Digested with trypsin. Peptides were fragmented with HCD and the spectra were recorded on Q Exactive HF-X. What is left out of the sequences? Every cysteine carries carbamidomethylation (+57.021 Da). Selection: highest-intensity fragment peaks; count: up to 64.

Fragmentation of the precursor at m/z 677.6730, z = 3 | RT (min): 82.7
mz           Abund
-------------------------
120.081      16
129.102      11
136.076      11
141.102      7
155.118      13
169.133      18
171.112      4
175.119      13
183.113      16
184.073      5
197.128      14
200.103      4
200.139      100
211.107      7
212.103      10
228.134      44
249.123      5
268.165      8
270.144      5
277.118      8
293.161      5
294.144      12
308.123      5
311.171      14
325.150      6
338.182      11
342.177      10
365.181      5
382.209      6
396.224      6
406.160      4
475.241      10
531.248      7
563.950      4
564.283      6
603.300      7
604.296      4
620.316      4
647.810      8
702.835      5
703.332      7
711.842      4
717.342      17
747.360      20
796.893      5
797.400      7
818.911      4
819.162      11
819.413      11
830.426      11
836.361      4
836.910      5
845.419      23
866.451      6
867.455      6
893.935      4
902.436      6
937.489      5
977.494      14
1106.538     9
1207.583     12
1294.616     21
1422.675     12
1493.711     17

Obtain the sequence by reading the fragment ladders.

The precursor's neutral mass is 2029.997 Da, given m/z 677.6730 and charge 3+.

y series, C-terminal residue first, counted from water plus a proton (19.018):
y1 175.119: +156.101 = R
y2 338.182: +163.063 = Y
y3 475.241: +137.059 = H
y4 603.300: +128.059 = Q
y5 717.342: +114.042 = N
y6 830.426: +113.084 = L/I
y7 977.494: +147.068 = F
y8 1106.538: +129.044 = E
y9 1207.583: +101.045 = T
y10 1294.616: +87.033 = S
y11 1422.675: +128.059 = Q
y12 1493.711: +71.036 = A
MH+ exceeds the last y ion by 537.29, corresponding to residues not identified by this step

For the b series, read from the N-terminus and start from a proton (1.007):
b2 228.134: +227.127 = a mass that would fit A + R, or L/I + N, or Q + V
b3 342.177: +114.043 = N

b 342.177 plus y 1493.711 differs from the neutral mass plus two protons by 196.12 = a mass that would fit P + V

These steps get as far as (227.127 Da)N(196.12 Da)AQSTEFLNQHYR, leaving the gaps open. Any L could be I.

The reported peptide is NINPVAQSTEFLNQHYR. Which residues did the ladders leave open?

NI weighs 227.127, for the gap of 227.127.
PV weighs 196.121, for the gap of 196.12.
The peptide's calculated mass is 2029.997 Da.

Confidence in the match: confident, 99%
Matched peaks: 120.08 (F immonium), 136.08 (Y immonium), 169.13 (int(PV-CO)), 171.11 (int(VA)), 175.12 (y1), 197.13 (int(PV)), 200.10 (int(AQ)), 200.14 (a2), 211.11 (b2-NH3), 212.10 (int(NP)), 228.13 (b2), 249.12 (int(EF-CO)), 268.17 (int(PVA)), 277.12 (int(EF)), 311.17 (int(NPV)), 325.15 (b3-NH3), 338.18 (y2), 342.18 (b3), 382.21 (int(NPVA)), 396.22 (int(PVAQ)), 475.24 (y3), 563.95 (y14+++), 564.28 (y14+++ M+1), 603.30 (y4), 604.30 (y9++), 647.81 (y10++), 702.84 (y11-H2O++), 703.33 (y11-NH3++), 711.84 (y11++), 717.34 (y5), 747.36 (y12++), 796.89 (y13++), 797.40 (y13++ M+1), 830.43 (y6), 836.91 (y14-NH3++), 845.42 (y14++), 893.94 (y15-NH3++), 902.44 (y15++), 977.49 (y7), 1106.54 (y8), 1207.58 (y9), 1294.62 (y10), 1422.68 (y11), 1493.71 (y12)